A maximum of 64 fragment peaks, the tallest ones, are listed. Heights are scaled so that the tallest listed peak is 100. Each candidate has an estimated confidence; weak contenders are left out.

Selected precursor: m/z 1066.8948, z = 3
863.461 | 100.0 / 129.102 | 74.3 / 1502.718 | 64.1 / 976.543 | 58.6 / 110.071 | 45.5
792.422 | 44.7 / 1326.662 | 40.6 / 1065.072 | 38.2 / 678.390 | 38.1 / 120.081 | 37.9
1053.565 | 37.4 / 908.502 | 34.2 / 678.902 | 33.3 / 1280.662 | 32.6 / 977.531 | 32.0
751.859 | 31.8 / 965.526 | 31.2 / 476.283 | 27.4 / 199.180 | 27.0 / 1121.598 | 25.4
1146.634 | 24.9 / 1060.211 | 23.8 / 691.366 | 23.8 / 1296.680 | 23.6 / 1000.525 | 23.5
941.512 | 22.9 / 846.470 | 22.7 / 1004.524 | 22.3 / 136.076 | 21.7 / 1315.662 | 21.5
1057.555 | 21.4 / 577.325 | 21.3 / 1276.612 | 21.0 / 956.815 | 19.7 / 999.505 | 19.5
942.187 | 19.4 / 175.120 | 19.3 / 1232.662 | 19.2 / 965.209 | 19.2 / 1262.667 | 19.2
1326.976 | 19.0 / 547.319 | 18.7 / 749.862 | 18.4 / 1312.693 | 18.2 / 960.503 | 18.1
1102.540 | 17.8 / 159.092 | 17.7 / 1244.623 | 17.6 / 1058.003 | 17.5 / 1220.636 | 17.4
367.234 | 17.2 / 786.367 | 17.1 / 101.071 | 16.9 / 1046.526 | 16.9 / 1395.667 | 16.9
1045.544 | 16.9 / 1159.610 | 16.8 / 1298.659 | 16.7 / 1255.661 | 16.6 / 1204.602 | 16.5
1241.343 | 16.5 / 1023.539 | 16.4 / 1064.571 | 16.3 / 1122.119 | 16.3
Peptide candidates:
1. ALADACVDRLFHWVLAHGGAITGEHGIGLAK [tentative]
Observed mass: 3197.663 Da
Explained peaks: 110.071 = immonium H, 120.081 = immonium F, 129.102 = y(1)-H2O, 159.092 = immonium W, 678.390 = y(7)-NH3, 749.862 = b(13)^2+, 792.422 = y(17)-H2O^2+, 863.461 = y(9)-H2O, 1159.610 = b(22)^2+, 1262.667 = y(14)-H2O

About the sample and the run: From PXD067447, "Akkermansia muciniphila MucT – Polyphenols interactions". Source species: Akkermansia muciniphila ATCC BAA-835. Sample conditions: strain: MucT (ATCC BAA-835); material: cells; medium: basal medium; treatment: vehicle control; time: 21 h. The sample was digested using trypsin. How were the spectra acquired? On Orbitrap Exploris 480, using HCD.